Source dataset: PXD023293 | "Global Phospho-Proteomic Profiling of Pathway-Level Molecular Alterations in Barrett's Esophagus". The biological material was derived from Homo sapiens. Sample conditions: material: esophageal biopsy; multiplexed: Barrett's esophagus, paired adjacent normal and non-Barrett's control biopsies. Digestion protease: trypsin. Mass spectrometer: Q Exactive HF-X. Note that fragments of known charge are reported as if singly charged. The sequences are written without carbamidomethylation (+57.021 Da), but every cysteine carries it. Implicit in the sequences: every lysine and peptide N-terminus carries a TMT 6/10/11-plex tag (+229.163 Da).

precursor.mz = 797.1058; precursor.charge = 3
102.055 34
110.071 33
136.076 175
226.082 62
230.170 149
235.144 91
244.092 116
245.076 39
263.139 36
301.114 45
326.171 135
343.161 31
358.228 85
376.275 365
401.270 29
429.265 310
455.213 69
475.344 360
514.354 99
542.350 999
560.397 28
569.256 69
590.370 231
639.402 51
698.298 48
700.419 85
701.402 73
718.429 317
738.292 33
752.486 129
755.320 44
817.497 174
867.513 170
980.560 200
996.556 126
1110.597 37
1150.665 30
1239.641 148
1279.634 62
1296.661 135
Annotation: imm E at 102.055; imm Y at 136.076; internal-EN-H2O at 226.082; cleaved tag at 230.170; internal-YV-CO at 235.144; internal-EN at 244.092; internal-DE at 245.076; internal-YV at 263.139; internal-NEG at 301.114; internal-PLD at 326.171; internal-VQD at 343.161; b1 at 358.228; y1 at 376.275; a2 at 401.270; b2 at 429.265; internal-PLDE at 455.213; y2 at 475.344; a3 at 514.354; b3 at 542.350; internal-PLDEN at 569.256; y3 at 590.370; b4 at 639.402; internal-PLDENE at 698.298; y4-H2O at 700.419; y4-NH3 at 701.402; y4 at 718.429; b5 at 752.486; y5 at 817.497; b6 at 867.513; y6 at 980.560; b7 at 996.556; b8 at 1110.597; y8 at 1150.665; b9 at 1239.641; b10-NH3 at 1279.634; b10 at 1296.661
Assignment: QAIPLDENEGIYVQDVK 0.99
Formula: C101[13C]8H175N23[15N]2O34
Mass error: +0.6 ppm
Cleavages seen: 16 of 16
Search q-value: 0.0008
From protein: Major vault protein (MVP, Q14764)
Species: Homo sapiens
Precursor neutral mass: 2388.296 Da
Residues the ladder does not order: none